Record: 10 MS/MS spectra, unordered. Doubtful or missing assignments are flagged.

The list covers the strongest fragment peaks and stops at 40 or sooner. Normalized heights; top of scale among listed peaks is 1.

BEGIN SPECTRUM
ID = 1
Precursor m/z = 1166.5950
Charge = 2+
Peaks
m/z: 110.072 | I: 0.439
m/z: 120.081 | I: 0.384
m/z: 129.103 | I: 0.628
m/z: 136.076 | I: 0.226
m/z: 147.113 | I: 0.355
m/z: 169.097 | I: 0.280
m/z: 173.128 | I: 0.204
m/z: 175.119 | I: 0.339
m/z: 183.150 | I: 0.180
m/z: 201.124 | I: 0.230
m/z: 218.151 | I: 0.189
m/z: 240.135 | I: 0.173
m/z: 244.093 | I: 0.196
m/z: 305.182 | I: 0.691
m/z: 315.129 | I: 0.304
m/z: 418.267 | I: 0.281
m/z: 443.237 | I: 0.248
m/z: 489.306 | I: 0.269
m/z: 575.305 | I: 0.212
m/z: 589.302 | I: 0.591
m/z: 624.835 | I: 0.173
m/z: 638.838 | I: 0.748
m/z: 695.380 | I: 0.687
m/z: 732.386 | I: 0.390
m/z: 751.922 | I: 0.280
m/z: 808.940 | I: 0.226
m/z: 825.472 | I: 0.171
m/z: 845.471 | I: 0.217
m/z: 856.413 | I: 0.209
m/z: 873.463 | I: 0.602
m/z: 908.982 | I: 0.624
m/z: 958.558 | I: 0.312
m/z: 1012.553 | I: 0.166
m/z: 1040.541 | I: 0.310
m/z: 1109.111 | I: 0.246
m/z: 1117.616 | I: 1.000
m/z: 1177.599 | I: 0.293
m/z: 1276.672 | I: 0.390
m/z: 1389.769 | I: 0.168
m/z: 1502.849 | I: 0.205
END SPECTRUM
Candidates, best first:
1. VS[Phospho]STLDRDAIHVLINEAISAK, 75%
2. VSS[Phospho]TLDRDAIHVLINEAISAK, 15%
3. VSST[Phospho]LDRDAIHVLINEAISAK, 5%
The site of the modification is ambiguous.
Protein match: Coatomer subunit delta (NCU00493, Q7RWT5) | Residues: 267-287 | Species: Neurospora crassa
Fragment ions for the leading candidate: 110.072 imm. H | 129.103 y1-H2O | 147.113 y1 | 169.097 b2-H3PO4 | 201.124 y2-NH3 | 218.151 y2 | 244.093 internal NE | 305.182 y3 | 315.129 internal NEA | 418.267 y4 | 489.306 y5 | 589.302 b11-H3PO4++ | 638.838 b12-H3PO4++ | 695.380 b13-H3PO4++ | 732.386 y7 | 751.922 b14-H3PO4++ | 808.940 b15-H3PO4++ | 825.472 y15++ | 845.471 y8 | 856.413 b8-H3PO4 | 873.463 b16-H3PO4++ | 908.982 b17-H3PO4++ | 958.558 y9 | 1040.541 b10-H3PO4 | 1117.616 p-H3PO4++ | 1177.599 b11-H3PO4 | 1276.672 b12-H3PO4

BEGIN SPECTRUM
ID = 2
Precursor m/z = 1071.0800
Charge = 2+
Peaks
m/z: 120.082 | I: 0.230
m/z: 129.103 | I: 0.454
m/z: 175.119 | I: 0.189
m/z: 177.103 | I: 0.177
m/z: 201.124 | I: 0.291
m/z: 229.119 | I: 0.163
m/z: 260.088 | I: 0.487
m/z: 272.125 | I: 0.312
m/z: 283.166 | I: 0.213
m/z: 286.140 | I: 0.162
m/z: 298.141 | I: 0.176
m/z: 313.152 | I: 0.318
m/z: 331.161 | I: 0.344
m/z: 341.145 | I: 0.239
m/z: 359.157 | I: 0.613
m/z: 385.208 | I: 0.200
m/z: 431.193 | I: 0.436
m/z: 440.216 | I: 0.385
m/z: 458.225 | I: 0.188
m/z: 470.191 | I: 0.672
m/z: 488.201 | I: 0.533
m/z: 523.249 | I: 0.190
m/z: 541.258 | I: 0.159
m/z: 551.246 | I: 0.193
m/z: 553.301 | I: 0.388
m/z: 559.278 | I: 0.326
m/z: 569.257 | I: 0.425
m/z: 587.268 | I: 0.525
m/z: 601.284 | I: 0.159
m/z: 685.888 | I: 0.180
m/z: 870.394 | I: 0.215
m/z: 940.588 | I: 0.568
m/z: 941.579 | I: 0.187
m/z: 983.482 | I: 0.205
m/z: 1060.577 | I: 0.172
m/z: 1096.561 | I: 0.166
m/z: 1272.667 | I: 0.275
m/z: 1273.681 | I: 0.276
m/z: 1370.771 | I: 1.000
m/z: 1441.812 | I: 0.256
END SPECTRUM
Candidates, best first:
1. EVSDGVIAPGFEPAAAEILKK, 90%
Modified residues: none | Precursor error: +1.8 ppm | Intensity explained: 68% | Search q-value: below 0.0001 | Protein match: Bifunctional purine biosynthesis protein (ad-5, Q7SDI1) | Residues: 336-356 | Species: Neurospora crassa
Fragment ions: 120.082 imm. F | 129.103 y1-H2O | 201.124 a2 | 229.119 b2 | 260.088 internal SDG | 272.125 internal DGV | 298.141 b3-H2O | 359.157 internal VSDG | 385.208 internal DGVI | 431.193 internal PGFE | 440.216 internal PAAAE | 470.191 b5-H2O | 488.201 b5 | 553.301 internal PAAAEI | 559.278 a6 | 569.257 b6-H2O | 587.268 b6 | 685.888 y13++ | 940.588 y9 | 1370.771 y13 | 1441.812 y14

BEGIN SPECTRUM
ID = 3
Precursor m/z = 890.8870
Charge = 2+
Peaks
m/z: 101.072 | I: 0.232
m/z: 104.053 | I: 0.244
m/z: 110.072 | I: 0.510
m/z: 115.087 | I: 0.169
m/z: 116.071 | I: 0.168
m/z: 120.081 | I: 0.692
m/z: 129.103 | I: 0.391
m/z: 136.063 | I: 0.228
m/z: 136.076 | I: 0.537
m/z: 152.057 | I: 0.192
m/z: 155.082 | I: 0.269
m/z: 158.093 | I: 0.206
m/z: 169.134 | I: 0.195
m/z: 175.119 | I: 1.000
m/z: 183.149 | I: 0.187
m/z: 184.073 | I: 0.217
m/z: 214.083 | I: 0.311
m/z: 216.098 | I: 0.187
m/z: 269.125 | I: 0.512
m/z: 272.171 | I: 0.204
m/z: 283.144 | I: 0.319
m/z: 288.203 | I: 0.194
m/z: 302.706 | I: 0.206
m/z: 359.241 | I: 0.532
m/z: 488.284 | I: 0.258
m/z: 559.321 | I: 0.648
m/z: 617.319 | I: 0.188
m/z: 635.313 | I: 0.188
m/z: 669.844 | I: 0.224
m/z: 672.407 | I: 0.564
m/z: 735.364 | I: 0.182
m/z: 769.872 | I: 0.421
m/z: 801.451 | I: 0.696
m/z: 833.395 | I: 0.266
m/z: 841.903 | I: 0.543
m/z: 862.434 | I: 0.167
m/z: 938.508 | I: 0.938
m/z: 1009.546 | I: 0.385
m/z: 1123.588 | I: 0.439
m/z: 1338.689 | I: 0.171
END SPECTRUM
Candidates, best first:
1. SGS[Phospho]MSQNAHEIAEALR, 95%
Modified residues: phosphorylation on S3 | Precursor error: -0.9 ppm | Intensity explained: 64% | Protein match: ER to Golgi transporter (NCU05453, Q1K8R1) | Residues: 109-124 | Species: Neurospora crassa
Fragment ions: 101.072 imm. Q | 104.053 imm. M | 110.072 imm. H | 158.093 y1-NH3 | 175.119 y1 | 214.083 b3-H3PO4 | 216.098 internal SQ | 288.203 y2 | 359.241 y3 | 488.284 y4 | 559.321 y5 | 617.319 y11-H2O++ | 669.844 y12++ | 672.407 y6 | 735.364 y13++ | 769.872 y14-H3PO4++ | 801.451 y7 | 841.903 p-H3PO4++ | 938.508 y8 | 1009.546 y9 | 1123.588 y10 | 1338.689 y12

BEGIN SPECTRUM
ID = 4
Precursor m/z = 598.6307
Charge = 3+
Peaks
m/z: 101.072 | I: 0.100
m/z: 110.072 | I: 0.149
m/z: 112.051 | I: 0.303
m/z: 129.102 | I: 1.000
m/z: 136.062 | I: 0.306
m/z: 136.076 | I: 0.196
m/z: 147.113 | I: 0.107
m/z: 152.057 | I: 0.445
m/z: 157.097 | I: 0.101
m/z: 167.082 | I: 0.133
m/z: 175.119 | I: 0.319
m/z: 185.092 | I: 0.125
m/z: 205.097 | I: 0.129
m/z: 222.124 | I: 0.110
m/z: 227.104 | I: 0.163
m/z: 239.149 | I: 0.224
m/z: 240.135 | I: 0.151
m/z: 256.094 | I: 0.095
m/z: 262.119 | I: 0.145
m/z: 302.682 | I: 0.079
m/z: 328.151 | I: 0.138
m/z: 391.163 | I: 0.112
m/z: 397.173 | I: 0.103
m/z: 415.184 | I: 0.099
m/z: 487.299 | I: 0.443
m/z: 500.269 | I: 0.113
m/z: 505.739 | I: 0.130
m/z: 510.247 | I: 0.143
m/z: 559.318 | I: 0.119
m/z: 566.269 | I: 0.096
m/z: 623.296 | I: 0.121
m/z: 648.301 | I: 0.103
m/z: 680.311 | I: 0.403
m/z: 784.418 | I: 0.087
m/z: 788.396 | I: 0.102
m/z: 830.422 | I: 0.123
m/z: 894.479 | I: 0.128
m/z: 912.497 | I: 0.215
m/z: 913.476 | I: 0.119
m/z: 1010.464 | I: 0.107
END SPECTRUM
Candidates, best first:
1. KQPETSLPSAST[Phospho]PSKR, 30%
2. KQPETSLPSAS[Phospho]TPSKR, 15%
3. KQPETSLPS[Phospho]ASTPSKR, 15%
The site of the modification is ambiguous.
Fragment ions for the leading candidate: 101.072 imm. Q | 175.119 y1 | 239.149 b2-H2O | 240.135 b2-NH3 | 328.151 internal PET | 415.184 internal PETS | 487.299 y4 | 505.739 y9++ | 784.418 b7 | 912.497 y9-H3PO4 | 1010.464 y9

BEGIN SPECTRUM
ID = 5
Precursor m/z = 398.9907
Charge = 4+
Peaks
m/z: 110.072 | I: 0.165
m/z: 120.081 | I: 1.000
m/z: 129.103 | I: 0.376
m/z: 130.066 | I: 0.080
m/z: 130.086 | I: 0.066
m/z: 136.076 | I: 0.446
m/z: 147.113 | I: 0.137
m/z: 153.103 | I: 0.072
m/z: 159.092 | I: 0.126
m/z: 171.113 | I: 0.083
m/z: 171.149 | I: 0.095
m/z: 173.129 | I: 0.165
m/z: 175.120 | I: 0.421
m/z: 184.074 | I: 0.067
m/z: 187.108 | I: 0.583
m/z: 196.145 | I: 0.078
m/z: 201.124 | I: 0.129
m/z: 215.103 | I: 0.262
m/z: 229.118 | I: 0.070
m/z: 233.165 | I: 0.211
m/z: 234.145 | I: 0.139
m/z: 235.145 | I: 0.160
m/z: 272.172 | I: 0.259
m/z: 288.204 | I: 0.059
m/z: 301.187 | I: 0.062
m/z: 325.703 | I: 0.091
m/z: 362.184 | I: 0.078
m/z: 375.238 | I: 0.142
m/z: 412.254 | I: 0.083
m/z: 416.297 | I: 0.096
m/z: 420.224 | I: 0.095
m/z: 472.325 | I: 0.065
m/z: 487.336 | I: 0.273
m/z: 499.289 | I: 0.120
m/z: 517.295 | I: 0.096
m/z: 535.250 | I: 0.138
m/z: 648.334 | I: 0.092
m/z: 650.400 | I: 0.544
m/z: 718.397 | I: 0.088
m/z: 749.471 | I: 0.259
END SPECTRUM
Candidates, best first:
1. KTVTSLDVVYALKR, 90%
Modified residues: none | Precursor error: +2.5 ppm | Intensity explained: 34% | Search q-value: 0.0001 | Protein match: Histone H4 (hH4-1, P04914) | Residues: 80-93 | Species: Neurospora crassa
Fragment ions: 136.076 imm. Y | 175.120 y1 | 325.703 y5++ | 375.238 y6++ | 412.254 b4-H2O | 416.297 y3 | 487.336 y4 | 499.289 b5-H2O | 517.295 b5 | 650.400 y5 | 749.471 y6

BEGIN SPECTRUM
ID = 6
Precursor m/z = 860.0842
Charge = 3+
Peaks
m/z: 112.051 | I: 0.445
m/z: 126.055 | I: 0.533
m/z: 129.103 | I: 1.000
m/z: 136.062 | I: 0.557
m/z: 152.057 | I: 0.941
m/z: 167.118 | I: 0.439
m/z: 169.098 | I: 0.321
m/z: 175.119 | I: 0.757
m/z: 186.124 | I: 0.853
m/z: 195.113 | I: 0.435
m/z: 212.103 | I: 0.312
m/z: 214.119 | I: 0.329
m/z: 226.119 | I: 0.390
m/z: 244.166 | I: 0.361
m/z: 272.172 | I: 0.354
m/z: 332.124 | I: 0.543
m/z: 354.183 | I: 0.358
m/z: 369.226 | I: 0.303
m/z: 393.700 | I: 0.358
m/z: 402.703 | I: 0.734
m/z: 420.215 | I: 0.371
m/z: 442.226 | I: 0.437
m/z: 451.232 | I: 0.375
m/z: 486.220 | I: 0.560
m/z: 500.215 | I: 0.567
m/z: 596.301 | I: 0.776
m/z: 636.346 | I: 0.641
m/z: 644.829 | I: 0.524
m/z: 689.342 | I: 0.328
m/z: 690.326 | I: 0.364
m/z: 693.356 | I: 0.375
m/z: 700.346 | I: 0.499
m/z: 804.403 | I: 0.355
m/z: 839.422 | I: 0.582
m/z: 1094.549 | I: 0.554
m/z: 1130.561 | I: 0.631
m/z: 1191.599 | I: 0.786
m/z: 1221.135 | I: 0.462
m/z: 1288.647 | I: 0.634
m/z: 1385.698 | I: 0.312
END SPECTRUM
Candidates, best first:
1. QGIHTST[Phospho]PPPPPPPPSAPPNGPAMR, 45%
2. QGIHTS[Phospho]TPPPPPPPPSAPPNGPAMR, 30%
3. QGIHT[Phospho]STPPPPPPPPSAPPNGPAMR, 15%
The site of the modification is ambiguous.
Protein match: WASP-like protein las17p (NCU07438, Q7SF15) | Residues: 245-269 | Species: Neurospora crassa
Fragment ions for the leading candidate: 175.119 y1 | 226.119 internal GPA | 354.183 b7-H3PO4++ | 402.703 b8-H3PO4++ | 420.215 y8++ | 451.232 b9-H3PO4++ | 500.215 b9++ | 596.301 y12++ | 644.829 y13++ | 693.356 y14++ | 804.403 b8-H3PO4 | 839.422 y8 | 1094.549 y11 | 1191.599 y12 | 1288.647 y13 | 1385.698 y14

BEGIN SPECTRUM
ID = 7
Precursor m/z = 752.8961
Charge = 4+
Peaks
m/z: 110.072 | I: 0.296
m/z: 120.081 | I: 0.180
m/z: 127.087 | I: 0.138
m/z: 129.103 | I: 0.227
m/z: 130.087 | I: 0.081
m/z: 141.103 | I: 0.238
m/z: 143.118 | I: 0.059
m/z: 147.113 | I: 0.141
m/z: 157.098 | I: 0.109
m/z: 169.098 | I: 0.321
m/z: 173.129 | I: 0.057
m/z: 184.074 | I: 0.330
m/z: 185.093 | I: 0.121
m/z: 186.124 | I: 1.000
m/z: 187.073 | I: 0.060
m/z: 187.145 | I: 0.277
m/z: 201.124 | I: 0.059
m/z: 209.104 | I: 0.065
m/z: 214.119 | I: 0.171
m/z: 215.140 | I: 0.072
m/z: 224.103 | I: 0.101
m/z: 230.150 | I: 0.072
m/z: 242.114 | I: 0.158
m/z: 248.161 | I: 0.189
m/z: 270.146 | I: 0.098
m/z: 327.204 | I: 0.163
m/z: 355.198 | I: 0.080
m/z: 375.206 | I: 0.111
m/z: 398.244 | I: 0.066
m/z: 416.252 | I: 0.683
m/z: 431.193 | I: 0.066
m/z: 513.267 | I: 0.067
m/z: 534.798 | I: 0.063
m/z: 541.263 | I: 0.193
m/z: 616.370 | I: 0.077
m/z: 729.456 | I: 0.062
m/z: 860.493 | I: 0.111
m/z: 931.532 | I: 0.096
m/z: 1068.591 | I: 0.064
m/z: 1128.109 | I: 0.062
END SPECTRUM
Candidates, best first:
1. NVPSGLGEPAFDKLEAMLAHAMLSIPATK, 90%
Modified residues: none | Precursor error: +1.4 ppm | Intensity explained: 82% | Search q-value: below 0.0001 | Protein match: Chorismate synthase aro-2 (aro-2, Q12640) | Residues: 234-262 | Species: Neurospora crassa
Fragment ions: 110.072 imm. H | 120.081 imm. F | 129.103 y1-H2O | 130.087 y1-NH3 | 141.103 internal PA-CO | 147.113 y1 | 157.098 internal PS-CO | 169.098 internal PA | 173.129 internal LS-CO | 185.093 internal PS | 186.124 a2 | 187.073 internal GE | 201.124 internal LS | 209.104 internal AH | 214.119 b2 | 224.103 internal PSG-H2O | 230.150 y2-H2O | 242.114 internal PSG | 248.161 y2 | 270.146 internal PAT | 355.198 internal PSGL | 398.244 y4-H2O | 416.252 y4 | 431.193 internal PAFD | 534.798 y10++ | 541.263 internal PSGLGE | 616.370 y6 | 729.456 y7 | 860.493 y8 | 931.532 y9 | 1068.591 y10 | 1128.109 y21++

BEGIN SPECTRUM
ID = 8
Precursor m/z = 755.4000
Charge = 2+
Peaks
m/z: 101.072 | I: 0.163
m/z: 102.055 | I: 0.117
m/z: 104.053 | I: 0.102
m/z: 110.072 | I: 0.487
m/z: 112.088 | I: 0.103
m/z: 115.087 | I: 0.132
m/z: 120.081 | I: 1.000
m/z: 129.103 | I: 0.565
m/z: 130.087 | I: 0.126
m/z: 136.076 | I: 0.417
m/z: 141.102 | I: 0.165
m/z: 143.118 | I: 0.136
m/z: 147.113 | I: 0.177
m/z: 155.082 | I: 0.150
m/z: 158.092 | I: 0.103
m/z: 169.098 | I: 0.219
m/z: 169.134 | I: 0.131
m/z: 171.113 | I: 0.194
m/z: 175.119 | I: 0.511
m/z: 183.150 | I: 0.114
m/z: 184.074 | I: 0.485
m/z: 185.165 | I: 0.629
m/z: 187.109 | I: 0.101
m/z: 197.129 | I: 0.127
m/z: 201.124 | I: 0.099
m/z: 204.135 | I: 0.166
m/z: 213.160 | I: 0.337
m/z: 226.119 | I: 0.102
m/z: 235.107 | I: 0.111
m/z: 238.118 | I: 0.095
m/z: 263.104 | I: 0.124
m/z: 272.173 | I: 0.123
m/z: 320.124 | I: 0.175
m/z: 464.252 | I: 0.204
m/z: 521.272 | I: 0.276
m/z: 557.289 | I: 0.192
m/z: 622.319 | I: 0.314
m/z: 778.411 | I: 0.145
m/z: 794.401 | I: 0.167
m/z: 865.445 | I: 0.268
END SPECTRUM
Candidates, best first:
1. VLFDGLSGVTGPYGK, 99%
Modified residues: none | Precursor error: -1.4 ppm | Intensity explained: 61% | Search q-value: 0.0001 | Protein match: Phosphoglucomutase (NCU10058, Q7SCJ9) | Residues: 211-225 | Species: Neurospora crassa
Fragment ions: 120.081 imm. F | 129.103 y1-H2O | 130.087 y1-NH3 | 136.076 imm. Y | 143.118 internal GL-CO | 147.113 y1 | 155.082 internal GP | 171.113 internal GL | 185.165 a2 | 187.109 y2-NH3 | 201.124 internal LS | 204.135 y2 | 213.160 b2 | 235.107 internal FD-CO | 263.104 internal FD | 320.124 internal FDG | 464.252 y4 | 521.272 y5 | 622.319 y6 | 778.411 y8 | 865.445 y9

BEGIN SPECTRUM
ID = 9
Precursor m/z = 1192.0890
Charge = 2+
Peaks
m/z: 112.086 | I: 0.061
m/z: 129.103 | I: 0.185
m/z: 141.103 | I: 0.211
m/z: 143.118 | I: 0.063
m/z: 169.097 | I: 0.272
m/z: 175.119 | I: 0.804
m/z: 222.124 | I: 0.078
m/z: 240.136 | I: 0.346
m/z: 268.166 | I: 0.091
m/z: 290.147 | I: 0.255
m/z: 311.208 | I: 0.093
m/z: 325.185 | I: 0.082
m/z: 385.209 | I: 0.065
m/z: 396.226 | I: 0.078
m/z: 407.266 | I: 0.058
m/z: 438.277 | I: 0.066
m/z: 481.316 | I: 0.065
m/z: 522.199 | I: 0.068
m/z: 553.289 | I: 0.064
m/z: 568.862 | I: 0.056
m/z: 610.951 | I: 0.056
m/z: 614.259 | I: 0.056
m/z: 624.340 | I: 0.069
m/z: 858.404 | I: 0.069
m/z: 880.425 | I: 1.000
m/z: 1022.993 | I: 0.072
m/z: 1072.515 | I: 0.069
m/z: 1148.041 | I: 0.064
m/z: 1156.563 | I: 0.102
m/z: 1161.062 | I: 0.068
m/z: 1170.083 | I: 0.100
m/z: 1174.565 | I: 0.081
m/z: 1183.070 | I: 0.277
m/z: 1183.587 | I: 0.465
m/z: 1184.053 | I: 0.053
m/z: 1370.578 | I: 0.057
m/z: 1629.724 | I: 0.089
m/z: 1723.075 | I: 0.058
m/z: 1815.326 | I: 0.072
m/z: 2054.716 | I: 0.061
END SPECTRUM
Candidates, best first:
1. APAVGIDLGTTYSC[Carbamidomethyl]VGVFREDR, 90%
Modified residues: carbamidomethylation on C14 | Precursor error: -0.1 ppm | Intensity explained: 76% | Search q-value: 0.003 | Protein match: Heat shock 70 kDa protein (hsps-1, Q01233) | Residues: 2-23 | Species: Neurospora crassa
Fragment ions: 112.086 imm. R-NH3 | 141.103 a2 | 169.097 b2 | 175.119 y1 | 222.124 b3-H2O | 240.136 b3 | 268.166 internal PAV | 290.147 y2 | 325.185 internal PAVG | 385.209 internal VGID | 396.226 b5 | 624.340 b7 | 880.425 y15++ | 1022.993 y18++ | 1072.515 y19++ | 1148.041 y21-NH3++ | 1156.563 y21++ | 1183.070 p-H2O++ | 1183.587 p-NH3++ | 1629.724 y14-NH3

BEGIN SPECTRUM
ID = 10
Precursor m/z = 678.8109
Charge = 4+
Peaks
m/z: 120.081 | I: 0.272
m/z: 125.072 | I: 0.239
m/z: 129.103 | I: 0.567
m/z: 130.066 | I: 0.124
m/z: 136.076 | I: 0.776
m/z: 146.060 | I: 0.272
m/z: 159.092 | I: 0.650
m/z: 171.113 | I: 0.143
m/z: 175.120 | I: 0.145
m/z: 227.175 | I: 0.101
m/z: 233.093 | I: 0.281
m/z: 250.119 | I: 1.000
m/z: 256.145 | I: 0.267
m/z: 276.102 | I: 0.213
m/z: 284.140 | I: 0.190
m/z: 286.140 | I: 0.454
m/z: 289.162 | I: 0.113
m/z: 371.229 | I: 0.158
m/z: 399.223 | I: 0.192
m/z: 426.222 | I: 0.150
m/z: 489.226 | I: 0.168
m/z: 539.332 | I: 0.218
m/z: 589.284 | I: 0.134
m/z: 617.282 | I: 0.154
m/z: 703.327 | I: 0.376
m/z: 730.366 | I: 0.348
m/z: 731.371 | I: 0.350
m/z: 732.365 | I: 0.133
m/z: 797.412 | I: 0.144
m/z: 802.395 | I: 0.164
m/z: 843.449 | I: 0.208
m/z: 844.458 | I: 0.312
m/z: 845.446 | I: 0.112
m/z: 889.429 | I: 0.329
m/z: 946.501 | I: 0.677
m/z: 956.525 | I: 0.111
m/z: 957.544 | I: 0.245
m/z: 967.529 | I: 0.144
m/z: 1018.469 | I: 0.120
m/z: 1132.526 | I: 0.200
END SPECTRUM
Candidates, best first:
1. NYPWGDGDKTLFWNESVNYHNR, 90%
Modified residues: none | Precursor error: -0.3 ppm | Intensity explained: 44% | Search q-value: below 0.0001 | Protein match: Cytochrome c oxidase subunit 13, mitochondrial (eat-5, V5IRD7) | Residues: 111-132 | Species: Neurospora crassa
Fragment ions: 120.081 imm. F | 136.076 imm. Y | 159.092 imm. W | 175.120 y1 | 250.119 a2 | 256.145 internal PW-CO | 284.140 internal PW | 289.162 y2 | 426.222 y3 | 489.226 y11+++ | 589.284 y4 | 703.327 y5 | 802.395 y6 | 889.429 y7 | 1018.469 y8

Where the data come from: Organism(s): Neurospora crassa. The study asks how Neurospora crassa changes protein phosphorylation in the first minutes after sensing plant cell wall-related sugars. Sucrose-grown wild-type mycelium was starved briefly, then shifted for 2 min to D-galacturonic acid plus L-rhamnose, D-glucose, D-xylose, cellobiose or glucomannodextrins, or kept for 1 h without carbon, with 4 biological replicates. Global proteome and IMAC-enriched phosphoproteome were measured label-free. The protein sample was treated with trypsin for digestion. Spectra from Q Exactive.